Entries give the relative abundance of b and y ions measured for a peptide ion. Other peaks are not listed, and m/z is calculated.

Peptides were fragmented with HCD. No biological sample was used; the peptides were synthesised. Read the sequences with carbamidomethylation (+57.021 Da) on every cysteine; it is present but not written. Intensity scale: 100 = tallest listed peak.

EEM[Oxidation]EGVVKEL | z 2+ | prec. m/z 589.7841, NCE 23
132.102 Th / 24 y1
259.092 Th / 11 b2
261.145 Th / 18 y2
389.239 Th / 100 y3
406.128 Th / 8 b3
459.715 Th / 3 b8(2+)
460.742 Th / 25 y8(2+)
488.308 Th / 73 y4
524.237 Th / 28 b9(2+)
525.263 Th / 2 y9(2+)
535.170 Th / 6 b4
587.376 Th / 11 y5
592.192 Th / 2 b5
644.398 Th / 45 y6
691.260 Th / 21 b6
773.440 Th / 29 y7
790.329 Th / 23 b7
918.424 Th / 8 b8
920.476 Th / 19 y8
1047.466 Th / 11 b9

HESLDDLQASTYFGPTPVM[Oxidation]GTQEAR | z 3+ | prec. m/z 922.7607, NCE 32
175.119 Th / 12 y1
246.156 Th / 21 y2
267.109 Th / 22 b2
354.141 Th / 4 b3
375.199 Th / 9 y3
405.685 Th / 50 b7(2+)
467.225 Th / 3 b4
469.714 Th / 45 b8(2+)
502.745 Th / 100 y9(2+)
503.257 Th / 66 y4
505.233 Th / 48 b9(2+)
548.749 Th / 3 b10(2+)
553.269 Th / 4 y10(2+)
582.252 Th / 22 b5
599.273 Th / 4 b11(2+)
601.795 Th / 28 y11(2+)
604.305 Th / 3 y5
630.306 Th / 26 y12(2+)
661.326 Th / 43 y6
697.279 Th / 80 b6
703.840 Th / 9 y13(2+)
808.362 Th / 44 y7
810.363 Th / 61 b7
907.430 Th / 14 y8
938.421 Th / 52 b8
1004.483 Th / 90 y9
1009.458 Th / 42 b9
1096.491 Th / 16 b10
1105.531 Th / 5 y10
1197.538 Th / 23 b11
1202.583 Th / 52 y11
1259.605 Th / 62 y12
1360.602 Th / 23 b12
1406.673 Th / 28 y13
1507.670 Th / 11 b13
1564.691 Th / 10 b14

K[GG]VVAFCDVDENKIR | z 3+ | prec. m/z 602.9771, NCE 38
175.119 Th / 36 y1
288.203 Th / 16 y2
330.195 Th / 2 y5(2+)
342.214 Th / 11 b2
387.709 Th / 7 y6(2+)
416.298 Th / 12 y3
437.243 Th / 7 y7(2+)
441.282 Th / 16 b3
494.757 Th / 4 y8(2+)
512.319 Th / 25 b4
530.341 Th / 43 y4
574.772 Th / 17 y9(2+)
648.306 Th / 15 y10(2+)
659.383 Th / 75 y5
683.825 Th / 10 y11(2+)
733.359 Th / 4 y12(2+)
774.410 Th / 100 y6
873.479 Th / 41 y7
934.445 Th / 6 b7
988.506 Th / 55 y8
1148.536 Th / 45 y9
1295.605 Th / 13 y10
1366.642 Th / 10 y11